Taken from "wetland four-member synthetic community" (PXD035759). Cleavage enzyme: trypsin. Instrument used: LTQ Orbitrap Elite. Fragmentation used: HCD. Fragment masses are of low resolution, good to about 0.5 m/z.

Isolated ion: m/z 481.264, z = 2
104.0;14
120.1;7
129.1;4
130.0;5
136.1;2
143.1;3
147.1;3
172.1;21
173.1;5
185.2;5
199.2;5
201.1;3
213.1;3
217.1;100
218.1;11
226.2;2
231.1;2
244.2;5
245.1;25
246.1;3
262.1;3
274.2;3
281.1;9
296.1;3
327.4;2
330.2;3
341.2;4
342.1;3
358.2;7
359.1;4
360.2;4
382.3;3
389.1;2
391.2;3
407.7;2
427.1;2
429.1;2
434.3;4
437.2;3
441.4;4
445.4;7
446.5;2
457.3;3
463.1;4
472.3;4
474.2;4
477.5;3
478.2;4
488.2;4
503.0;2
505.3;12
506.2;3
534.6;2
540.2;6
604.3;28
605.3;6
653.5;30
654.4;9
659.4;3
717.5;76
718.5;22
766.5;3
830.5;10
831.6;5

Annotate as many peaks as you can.
147.1 [y1+] | 244.2 [y2+] | 505.3 [y4+] | 717.5 [y6+] | 830.5 [y7+] | 245.1 [b2+] | 457.3 [b4+] | 226.2 [y2-H2O+] | 488.2 [y4-NH3+] | 217.1 [a2+] | 330.2 [a3+] | 604.3 [y5+ or b5+] | 506.2 [y4+ iso1] | 831.6 [y7+ iso1]

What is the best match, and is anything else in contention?
MIIVM(+15.99)NPK 99%

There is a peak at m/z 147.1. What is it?
m/z 147.1: y1+, the last residue (K), charge 1+.

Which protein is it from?
Phospho-2-dehydro-3-deoxyheptonate aldolase (Ccel_2880, B8I874, Ruminiclostridium cellulolyticum), residues 1 to 8.